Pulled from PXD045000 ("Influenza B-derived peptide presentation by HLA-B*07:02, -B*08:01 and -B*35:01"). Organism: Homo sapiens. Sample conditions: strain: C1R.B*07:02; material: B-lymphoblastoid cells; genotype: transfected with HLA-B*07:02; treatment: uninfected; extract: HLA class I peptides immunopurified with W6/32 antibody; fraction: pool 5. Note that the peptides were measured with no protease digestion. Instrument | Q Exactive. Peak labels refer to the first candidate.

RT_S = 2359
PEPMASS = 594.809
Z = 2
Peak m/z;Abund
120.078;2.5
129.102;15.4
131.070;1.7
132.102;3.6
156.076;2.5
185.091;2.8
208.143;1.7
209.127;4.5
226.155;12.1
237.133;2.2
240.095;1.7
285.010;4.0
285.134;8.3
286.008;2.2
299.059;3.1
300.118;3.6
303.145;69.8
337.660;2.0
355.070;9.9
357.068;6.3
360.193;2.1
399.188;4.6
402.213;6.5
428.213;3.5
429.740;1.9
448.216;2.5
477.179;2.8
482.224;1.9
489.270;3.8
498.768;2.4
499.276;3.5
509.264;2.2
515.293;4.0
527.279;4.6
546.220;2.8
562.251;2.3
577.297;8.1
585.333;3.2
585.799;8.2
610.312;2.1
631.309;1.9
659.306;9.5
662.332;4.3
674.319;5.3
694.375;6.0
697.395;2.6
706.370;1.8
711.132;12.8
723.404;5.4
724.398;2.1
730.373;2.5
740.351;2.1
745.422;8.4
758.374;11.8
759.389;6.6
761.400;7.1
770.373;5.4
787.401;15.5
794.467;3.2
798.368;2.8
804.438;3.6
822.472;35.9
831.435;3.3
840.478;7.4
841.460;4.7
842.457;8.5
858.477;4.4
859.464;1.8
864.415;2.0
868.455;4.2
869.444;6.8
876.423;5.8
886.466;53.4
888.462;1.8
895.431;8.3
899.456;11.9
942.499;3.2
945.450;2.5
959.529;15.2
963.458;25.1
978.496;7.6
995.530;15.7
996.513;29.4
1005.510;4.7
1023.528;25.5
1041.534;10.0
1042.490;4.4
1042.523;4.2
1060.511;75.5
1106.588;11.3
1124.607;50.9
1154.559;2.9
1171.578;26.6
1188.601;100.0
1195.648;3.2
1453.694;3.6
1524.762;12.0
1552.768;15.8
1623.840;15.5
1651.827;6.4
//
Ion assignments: 120.078 [immonium F], 208.143 [b2-H2O], 209.127 [b2-NH3], 226.155 [b2], 285.134 [y2-H2O], 300.118 [int(PSD)], 303.145 [y2], 337.660 [b6^2], 360.193 [int(VM[Oxidation]L)], 399.188 [int(PSDV)], 402.213 [y3], 428.213 [b4], 515.293 [y4], 527.279 [b5], 546.220 [int(PSDVM[Oxidation])], 585.799 [precursor-H2O^2], 659.306 [int(PSDVM[Oxidation]L)], 662.332 [y5], 674.319 [b6], 723.404 [b7-CH4SO], 761.400 [y6], 770.373 [b7-NH3], 787.401 [b7], 822.472 [b8-CH4SO], 858.477 [a8], 868.455 [b8-H2O], 869.444 [b8-NH3], 876.423 [y7], 886.466 [b8], 899.456 [y8-CH4SO], 945.450 [y8-H2O], 959.529 [b9-CH4SO], 963.458 [y8], 995.530 [a9], 996.513 [y9-CH4SO], 1005.510 [b9-H2O], 1023.528 [b9], 1060.511 [y9], 1188.601 [precursor]
Ranking:
1. KPSDVM[Oxidation]LVHF (prob. 0.99)
Modified residues: oxidation on M6 | Elemental formula: C54H85N13O15S | Calculated mass: 1187.6009 Da | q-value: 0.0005 | Source protein: Ataxin-2-like protein (ATXN2L, Q8WWM7) | Taxon: Homo sapiens | Residues the ladder does not order: none